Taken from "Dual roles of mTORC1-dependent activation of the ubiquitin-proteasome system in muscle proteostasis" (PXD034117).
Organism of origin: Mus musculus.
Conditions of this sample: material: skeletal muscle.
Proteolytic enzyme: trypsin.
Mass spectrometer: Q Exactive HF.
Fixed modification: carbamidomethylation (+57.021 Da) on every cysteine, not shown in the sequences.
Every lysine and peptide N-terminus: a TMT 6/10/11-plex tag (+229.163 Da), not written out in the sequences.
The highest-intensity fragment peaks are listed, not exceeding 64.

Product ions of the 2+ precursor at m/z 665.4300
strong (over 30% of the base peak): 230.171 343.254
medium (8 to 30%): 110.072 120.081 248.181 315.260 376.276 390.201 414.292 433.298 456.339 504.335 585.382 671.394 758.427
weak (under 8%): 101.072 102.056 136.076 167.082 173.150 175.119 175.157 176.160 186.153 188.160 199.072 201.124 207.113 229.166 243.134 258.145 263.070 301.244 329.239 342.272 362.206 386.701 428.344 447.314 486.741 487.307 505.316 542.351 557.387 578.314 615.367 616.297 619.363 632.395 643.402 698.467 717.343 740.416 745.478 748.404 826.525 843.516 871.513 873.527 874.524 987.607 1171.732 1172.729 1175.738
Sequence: LLELQAGK
Confidence: 99%
Other candidates: none
PTMs: only the fixed ones | Calculated monoisotopic mass: 1328.8433 Da | Error: +1.6 ppm | Explained intensity: 54% | Bond coverage: 7 of 7 | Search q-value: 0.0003 | Measured neutral mass: 1328.845 Da
Ion assignments: imm Q (101.072); imm E (102.056); whole tag (230.171); a1 (315.260); b1 (343.254); y1 (376.276); a2 (428.344); y2 (433.298); b2 (456.339); y3-17 (487.307); y3 (504.335); a3 (557.387); b3 (585.382); y4-17 (615.367); y4 (632.395); b4 (698.467); y5 (745.478); b5 (826.525); y6 (874.524); y7 (987.607)